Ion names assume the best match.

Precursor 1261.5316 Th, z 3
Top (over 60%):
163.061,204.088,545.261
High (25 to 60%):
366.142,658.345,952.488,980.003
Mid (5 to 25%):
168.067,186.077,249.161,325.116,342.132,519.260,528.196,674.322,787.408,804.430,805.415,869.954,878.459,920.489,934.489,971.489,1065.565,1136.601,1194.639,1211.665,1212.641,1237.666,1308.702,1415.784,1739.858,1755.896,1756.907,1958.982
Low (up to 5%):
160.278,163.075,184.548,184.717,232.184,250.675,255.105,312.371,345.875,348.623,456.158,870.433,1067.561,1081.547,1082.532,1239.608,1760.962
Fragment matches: y(5) 545.261, y(6) 658.345, y(7) 805.415, y(8) 952.488, y(9) 1065.565, y(10) 1136.601, y(11) 1237.666, b(5) 519.260, b(8) 804.430, b(11) 1211.665, b(12) 1308.702, b(7)-NH3 674.322, b(8)-NH3 787.408, b(10)-NH3 1081.547, b(11)-NH3 1194.639, a(2) 249.161, HexNAc-2H2O oxonium 168.067, HexNAc-H2O oxonium 186.077, HexNAc oxonium 204.088, HexHexNAc oxonium 366.142, Hex2HexNAc oxonium 528.196, Y0²⁺ 878.459, Y1²⁺ 980.003, Y0 1755.896, Y1 1958.982, internal PDE 342.132, Y0 M+1 1756.907
Match: YLGN[Glycan:HexNAc2Hex10]ATAIFFLPDEGK
Probability correct: 90%
Not ruled out: none close
Molecular formula: C159H248N20O84
Calculated monoisotopic mass: 3781.5749 Da
Precursor mass error: -0.5 ppm
Matched intensity: 73%
Backbone bonds with an ion: 8 of 15
Source protein: Alpha-1-antitrypsin (SERPINA1, P01009)
Location: 268-283
Taxon: Homo sapiens
Observed mass: 3781.573 Da
Order not fixed by the main ion series: Y1-A5, D13-K16

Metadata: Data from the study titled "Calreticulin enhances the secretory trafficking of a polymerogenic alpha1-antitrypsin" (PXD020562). The analysed material came from Homo sapiens. Sample conditions: strain: Huh7.5; material: hepatoma cells; treatment: transfected with eYFP-ATZ; extract: GFP-Trap pull-down of eYFP-ATZ. The sample was digested using trypsin. For these spectra the fragmentation method was HCD.